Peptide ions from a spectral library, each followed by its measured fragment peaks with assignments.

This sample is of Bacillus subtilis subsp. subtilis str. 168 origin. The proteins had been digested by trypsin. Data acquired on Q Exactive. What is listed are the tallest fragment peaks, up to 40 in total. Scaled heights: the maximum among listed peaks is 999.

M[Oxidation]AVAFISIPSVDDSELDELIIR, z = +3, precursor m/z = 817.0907
120.081; 265 = imm. F
129.102; 313
136.076; 243
157.098; 204 = PS-28 internal
167.082; 298 = PS-18 internal
169.304; 238
175.120; 784 = y1
185.093; 864 = PS internal
187.107; 212 = SV internal
219.081; 336 = b2
227.104; 318
234.143; 188
252.327; 186
266.148; 237
285.011; 234
288.203; 509 = y2
292.908; 191
299.059; 495
318.149; 849 = b3
355.071; 586
389.183; 227 = b4
399.191; 363 = PSVD internal
401.287; 414 = y3
472.252; 192
500.259; 262
508.256; 233
514.212; 471 = PSVDD internal
571.295; 343
643.418; 440 = y5
718.358; 494 = b7-18
758.439; 466 = y6
871.522; 377 = y7
1000.570; 279 = y8
1087.605; 487 = y9
1202.629; 330 = y10
1317.657; 999 = y11
1449.645; 199
1503.773; 350 = y13
1600.820; 289 = y14
2038.276; 222
Confidence: 0.99